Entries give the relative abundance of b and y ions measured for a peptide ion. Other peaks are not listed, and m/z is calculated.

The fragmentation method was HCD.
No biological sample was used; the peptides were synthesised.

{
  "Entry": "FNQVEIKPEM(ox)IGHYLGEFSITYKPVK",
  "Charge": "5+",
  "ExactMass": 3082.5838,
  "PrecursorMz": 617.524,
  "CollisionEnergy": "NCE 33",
  "data": [[147.113, 37, "y1"], [246.181, 5, "y2"], [262.119, 37, "b2"], [317.700, 5, "y5++"], [343.234, 88, "y3"], [368.224, 26, "y6++"], [390.177, 21, "b3"], [424.766, 13, "y7++"], [471.329, 25, "y4"], [541.816, 6, "y9++"], [543.285, 5, "b9++"], [561.303, 6, "y14+++"], [606.337, 9, "y10++"], [634.392, 40, "y5"], [634.848, 13, "y11++"], [691.390, 11, "y12++"], [735.440, 100, "y6"], [742.382, 30, "y19+++"], [848.524, 21, "y7"], [869.962, 15, "y15++"], [935.556, 19, "y8"], [1082.625, 9, "y9"], [1268.688, 8, "y11"]]
}

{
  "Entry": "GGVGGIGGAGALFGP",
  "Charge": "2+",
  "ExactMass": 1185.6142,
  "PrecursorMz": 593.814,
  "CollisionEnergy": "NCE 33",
  "data": [[116.071, 67, "y1"], [173.092, 100, "y2"], [214.119, 2, "b3"], [271.140, 2, "b4"], [320.160, 12, "y3"], [328.162, 3, "b5"], [441.246, 4, "b6"], [626.326, 2, "b9"], [683.347, 2, "b10"], [746.383, 2, "y9"], [754.384, 9, "b11"], [867.468, 10, "b12"], [1014.537, 4, "b13"], [1071.558, 2, "b14"]]
}

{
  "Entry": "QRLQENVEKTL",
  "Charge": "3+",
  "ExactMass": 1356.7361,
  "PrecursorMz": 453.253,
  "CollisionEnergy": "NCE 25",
  "data": [[132.102, 23, "y1"], [199.629, 2, "b3++"], [233.150, 19, "y2"], [263.658, 22, "b4++"], [285.167, 13, "b2"], [295.181, 16, "y5++"], [328.180, 21, "b5++"], [352.203, 5, "y6++"], [361.245, 37, "y3"], [385.201, 37, "b6++"], [398.251, 25, "b3"], [416.724, 2, "y7++"], [434.735, 14, "b7++"], [480.753, 1, "y8++"], [490.287, 100, "y4"], [499.257, 1, "b8++"], [526.310, 47, "b4"], [537.295, 3, "y9++"], [563.304, 2, "b9++"], [589.356, 51, "y5"], [613.828, 17, "b10++"], [615.346, 7, "y10++"], [655.352, 47, "b5"], [703.398, 32, "y6"], [769.395, 47, "b6"], [832.441, 13, "y7"], [868.464, 3, "b7"], [997.506, 6, "b8"]]
}

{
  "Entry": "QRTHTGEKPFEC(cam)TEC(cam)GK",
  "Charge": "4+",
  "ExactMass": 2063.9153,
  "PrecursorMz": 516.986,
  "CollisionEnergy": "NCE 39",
  "data": [[147.113, 41, "y1"], [204.134, 47, "y2"], [262.140, 21, "b4++"], [285.167, 13, "b2"], [312.664, 9, "b5++"], [341.175, 6, "b6++"], [364.165, 100, "y3"], [386.215, 14, "b3"], [405.696, 10, "b7++"], [437.886, 9, "b11+++"], [469.744, 9, "b8++"], [493.208, 35, "y4"], [523.274, 32, "b4"], [564.228, 10, "y9++"], [594.255, 36, "y5"], [594.259, 36, "y15+++"], [628.276, 15, "y10++"], [754.286, 41, "y6"], [810.385, 19, "b7"], [883.328, 19, "y7"], [938.480, 8, "b8"], [1127.450, 26, "y9"]]
}

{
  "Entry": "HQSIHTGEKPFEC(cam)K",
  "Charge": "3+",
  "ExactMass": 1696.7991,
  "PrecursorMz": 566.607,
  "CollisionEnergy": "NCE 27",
  "data": [[147.113, 19, "y1"], [266.125, 38, "b2"], [302.154, 31, "b5++"], [307.143, 60, "y2"], [340.657, 9, "y5++"], [352.677, 25, "b6++"], [381.188, 4, "b7++"], [404.705, 9, "y6++"], [436.186, 5, "y3"], [445.709, 29, "b8++"], [466.241, 17, "b4"], [497.737, 7, "y8++"], [509.757, 61, "b9++"], [548.261, 45, "y9++"], [558.283, 14, "b10++"], [603.300, 26, "b5"], [616.790, 17, "y10++"], [631.817, 4, "b11++"], [673.332, 10, "y11++"], [680.307, 81, "y5"], [696.339, 74, "b12++"], [704.347, 6, "b6"], [716.848, 100, "y12++"], [776.354, 20, "b13++"], [780.877, 81, "y13++"], [808.402, 13, "y6"], [890.411, 11, "b8"], [937.445, 6, "y7"], [994.466, 26, "y8"], [1018.506, 4, "b9"], [1095.514, 17, "y9"]]
}

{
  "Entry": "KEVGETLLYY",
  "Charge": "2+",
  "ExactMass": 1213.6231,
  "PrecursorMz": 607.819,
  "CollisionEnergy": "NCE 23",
  "data": [[182.081, 37, "y1"], [258.145, 1, "b2"], [345.145, 54, "y2"], [357.213, 2, "b3"], [379.208, 3, "b7++"], [414.235, 1, "b4"], [435.750, 12, "b8++"], [458.229, 4, "y3"], [517.282, 12, "b9++"], [543.277, 6, "b5"], [571.313, 1, "y4"], [644.325, 2, "b6"], [672.360, 2, "y5"], [757.409, 19, "b7"], [858.424, 1, "y7"], [870.493, 100, "b8"], [957.493, 1, "y8"], [1033.556, 51, "b9"]]
}

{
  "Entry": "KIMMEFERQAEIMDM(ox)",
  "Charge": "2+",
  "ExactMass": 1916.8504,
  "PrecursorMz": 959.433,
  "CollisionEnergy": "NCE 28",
  "data": [[166.053, 70, "y1"], [242.186, 13, "b2"], [281.080, 74, "y2"], [373.227, 12, "b3"], [412.121, 64, "y3"], [525.205, 10, "y4"], [633.310, 16, "b5"], [697.334, 89, "b11++"], [753.876, 100, "b12++"], [780.378, 8, "b6"], [819.396, 37, "b13++"], [876.910, 100, "b14++"], [909.421, 18, "b7"], [1065.522, 10, "b8"], [1193.581, 12, "b9"], [1264.618, 13, "b10"], [1285.555, 19, "y10"], [1393.660, 22, "b11"], [1414.598, 14, "y11"], [1506.744, 14, "b12"]]
}

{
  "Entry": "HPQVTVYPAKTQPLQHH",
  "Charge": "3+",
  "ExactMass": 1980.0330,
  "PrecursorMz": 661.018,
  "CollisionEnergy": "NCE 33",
  "data": [[156.077, 100, "y1"], [235.119, 64, "b2"], [282.150, 2, "b5++"], [293.136, 24, "y2"], [316.169, 3, "y5++"], [363.178, 6, "b3"], [413.216, 3, "b7++"], [421.194, 8, "y3"], [462.246, 5, "b4"], [494.770, 6, "y8++"], [530.288, 3, "y9++"], [534.278, 6, "y4"], [563.294, 9, "b5"], [578.815, 15, "y10++"], [611.833, 2, "b11++"], [631.331, 74, "y5"], [660.346, 9, "y11++"], [662.362, 31, "b6"], [675.862, 3, "b12++"], [709.881, 2, "y12++"], [760.404, 4, "y13++"], [809.939, 4, "y14++"], [825.425, 37, "b7"], [860.437, 28, "y7"], [913.489, 4, "b16++"], [922.478, 5, "b8"], [922.494, 5, "y16++"], [988.532, 9, "y8"], [993.515, 13, "b9"], [1059.569, 7, "y9"], [1156.622, 20, "y10"], [1319.686, 4, "y11"]]
}

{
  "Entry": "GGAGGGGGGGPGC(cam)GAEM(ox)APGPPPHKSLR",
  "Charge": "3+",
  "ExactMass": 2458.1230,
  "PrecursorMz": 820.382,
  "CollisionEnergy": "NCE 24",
  "data": [[115.050, 4, "b2"], [175.119, 12, "y1"], [186.087, 20, "b3"], [243.109, 38, "b4"], [300.130, 52, "b5"], [357.152, 48, "b6"], [375.235, 13, "y3"], [414.173, 24, "b7"], [466.277, 21, "y8++"], [471.195, 22, "b8"], [494.788, 3, "y9++"], [503.330, 6, "y4"], [528.216, 19, "b9"], [543.314, 97, "y10++"], [578.833, 14, "y11++"], [585.238, 24, "b10"], [652.351, 14, "y12++"], [716.872, 16, "y13++"], [739.312, 4, "b12"], [752.390, 5, "y14++"], [780.901, 40, "y15++"], [834.494, 10, "y7"], [860.917, 12, "y16++"], [889.427, 11, "y17++"], [899.342, 10, "b13"], [931.547, 12, "y8"], [937.954, 98, "y18++"], [966.464, 66, "y19++"], [978.907, 3, "b24++"], [988.569, 5, "y9"], [994.975, 73, "y20++"], [1023.486, 80, "y21++"], [1027.401, 7, "b15"], [1042.955, 4, "b25++"], [1051.997, 100, "y22++"], [1080.507, 86, "y23++"], [1085.621, 29, "y10"], [1109.018, 62, "y24++"], [1137.529, 32, "y25++"], [1143.013, 5, "b27++"], [1156.444, 6, "b16"], [1374.516, 11, "b18"]]
}

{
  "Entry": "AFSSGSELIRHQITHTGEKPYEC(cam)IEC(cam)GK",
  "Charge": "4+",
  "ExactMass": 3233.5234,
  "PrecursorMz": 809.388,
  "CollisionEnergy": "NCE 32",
  "data": [[147.113, 10, "y1"], [204.134, 20, "y2"], [219.113, 74, "b2"], [306.145, 16, "b3"], [364.165, 49, "y3"], [450.198, 2, "b5"], [493.208, 22, "y4"], [578.244, 19, "y9++"], [603.603, 2, "y15+++"], [606.292, 9, "y5"], [642.292, 4, "y10++"], [657.333, 7, "b12++"], [713.875, 4, "b13++"], [735.324, 6, "y12++"], [764.399, 2, "b14++"], [766.322, 18, "y6"], [779.357, 3, "b8"], [781.704, 5, "y19+++"], [785.847, 14, "y13++"], [819.398, 8, "y20+++"], [854.377, 14, "y14++"], [857.093, 8, "y21+++"], [895.365, 13, "y7"], [900.107, 9, "y22+++"], [904.901, 12, "y15++"], [929.118, 11, "y23+++"], [948.125, 26, "y24+++"], [961.443, 6, "y16++"], [976.485, 6, "b18++"], [977.136, 37, "y25+++"], [1006.147, 100, "y26+++"], [1040.532, 7, "b19++"], [1055.169, 4, "y27+++"], [1058.428, 7, "y8"], [1094.001, 5, "y18++"], [1155.481, 51, "y9"], [1283.576, 7, "y10"], [1469.640, 8, "y12"], [1570.688, 6, "y13"]]
}

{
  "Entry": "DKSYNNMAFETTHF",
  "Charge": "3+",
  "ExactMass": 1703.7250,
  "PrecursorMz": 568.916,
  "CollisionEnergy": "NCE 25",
  "data": [[166.084, 2, "b3++"], [166.086, 2, "y1"], [303.145, 21, "y2"], [361.659, 27, "b6++"], [391.179, 23, "y6++"], [404.193, 10, "y3"], [427.179, 13, "b7++"], [462.698, 7, "b8++"], [505.241, 29, "y4"], [608.267, 9, "b5"], [634.283, 45, "y5"], [722.310, 68, "b6"], [781.352, 100, "y6"], [852.389, 61, "y7"], [924.388, 21, "b8"], [983.429, 4, "y8"]]
}

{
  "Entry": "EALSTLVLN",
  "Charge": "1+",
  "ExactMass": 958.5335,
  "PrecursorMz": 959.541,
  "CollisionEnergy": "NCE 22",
  "data": [[246.145, 2, "y2"], [314.171, 2, "b3"], [345.213, 2, "y3"], [458.297, 7, "y4"], [502.251, 7, "b5"], [559.345, 6, "y5"], [615.335, 43, "b6"], [646.377, 5, "y6"], [714.403, 100, "b7"], [759.461, 4, "y7"], [827.487, 52, "b8"]]
}